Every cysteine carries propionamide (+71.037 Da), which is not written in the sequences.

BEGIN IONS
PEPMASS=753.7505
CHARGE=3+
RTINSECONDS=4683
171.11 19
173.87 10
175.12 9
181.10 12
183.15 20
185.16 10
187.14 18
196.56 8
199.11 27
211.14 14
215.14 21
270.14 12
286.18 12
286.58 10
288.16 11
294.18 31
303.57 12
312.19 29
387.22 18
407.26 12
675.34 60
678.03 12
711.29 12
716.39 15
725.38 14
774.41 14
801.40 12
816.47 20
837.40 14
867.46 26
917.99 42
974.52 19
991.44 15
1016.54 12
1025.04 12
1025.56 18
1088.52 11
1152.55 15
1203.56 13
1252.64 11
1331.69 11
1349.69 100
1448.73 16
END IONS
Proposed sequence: LPTITSVVVPTGYDWRDIVK 90%
Molecular formula: C105H167N25O30 | Precursor mass error: -0.6 ppm | Intensity explained: 71% | Protein: Alanine--glyoxylate aminotransferase (AGXT, A7MBF1) | Residues: 340-359 | Species: Bos taurus | Order taken from the database: L1-P2, S6-V7, T11-D14, W15-K20
Peak identities: 1349.69 -> y11, 675.34 -> y11^2, 917.99 -> y16^2, 294.18 -> b3-18, 312.19 -> b3, 199.11 -> int PT, 867.46 -> y15^2, 215.14 -> int TI, 183.15 -> a2, 816.47 -> y6, 171.11 -> int PT-28, 974.52 -> y17^2, 387.22 -> int TSVV, 187.14 -> int TI-28, 1448.73 -> y12, 211.14 -> b2, 774.41 -> y13^2, 407.26 -> b4-18, 286.18 -> int SVV, 1025.04 -> y18^2, 181.10 -> int PT-18, 1016.54 -> y18-17^2, 1252.64 -> y10, 1331.69 -> y11-18

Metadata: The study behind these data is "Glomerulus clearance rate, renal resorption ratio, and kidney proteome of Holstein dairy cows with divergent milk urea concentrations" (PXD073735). The biological material was derived from Bos taurus. Conditions of this sample: strain: German Holstein; material: kidney cortex and medulla; medium: total mixed ration, 15% crude protein. The protein sample was treated with trypsin for digestion. The peptides were measured on Q Exactive HF.